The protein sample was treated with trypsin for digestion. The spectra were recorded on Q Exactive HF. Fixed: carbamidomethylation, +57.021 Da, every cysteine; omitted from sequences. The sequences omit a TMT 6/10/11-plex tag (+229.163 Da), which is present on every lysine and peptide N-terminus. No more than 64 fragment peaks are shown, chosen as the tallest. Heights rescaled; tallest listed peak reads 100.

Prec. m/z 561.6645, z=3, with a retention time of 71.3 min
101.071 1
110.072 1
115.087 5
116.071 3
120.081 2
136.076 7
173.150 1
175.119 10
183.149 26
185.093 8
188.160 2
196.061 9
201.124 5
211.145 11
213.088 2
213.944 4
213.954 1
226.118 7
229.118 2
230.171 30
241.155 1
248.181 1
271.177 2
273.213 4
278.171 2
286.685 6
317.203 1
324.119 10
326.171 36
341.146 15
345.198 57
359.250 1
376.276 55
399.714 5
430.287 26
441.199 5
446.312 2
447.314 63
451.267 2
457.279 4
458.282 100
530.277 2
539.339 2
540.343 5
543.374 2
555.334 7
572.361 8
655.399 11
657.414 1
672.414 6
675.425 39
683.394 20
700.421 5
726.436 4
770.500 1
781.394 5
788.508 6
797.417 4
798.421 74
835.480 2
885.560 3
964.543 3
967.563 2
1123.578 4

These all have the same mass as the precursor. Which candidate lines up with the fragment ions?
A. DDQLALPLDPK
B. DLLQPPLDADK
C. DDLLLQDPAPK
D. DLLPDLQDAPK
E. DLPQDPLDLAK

E: DLPQDPLDLAK. The number of matched b and y ions is 2 for A, 3 for B, 2 for C, 3 for D and 11 for E.

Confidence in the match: confident, 99%
Fragment annotation: 101.071 is Imm-Q, 183.149 is internal LP-CO, 185.093 is internal DP-CO, 201.124 is internal LD-CO, 211.145 is internal LP, 213.088 is internal DP, 226.118 is internal PQ, 229.118 is internal LD, 230.171 is tag ion, 317.203 is a(1), 326.171 is internal DPL, 341.146 is internal PQD, 345.198 is b(1), 359.250 is y(1)-NH3, 376.276 is y(1), 430.287 is a(2), 441.199 is internal DPLD, 447.314 is y(2), 458.282 is b(2), 543.374 is y(3)-NH3, 555.334 is b(3), 655.399 is a(4), 657.414 is y(4)-H2O, 675.425 is y(4), 683.394 is b(4), 770.500 is y(5)-H2O, 781.394 is b(5)-NH3, 788.508 is y(5), 798.421 is b(5), 885.560 is y(6), 1123.578 is b(8)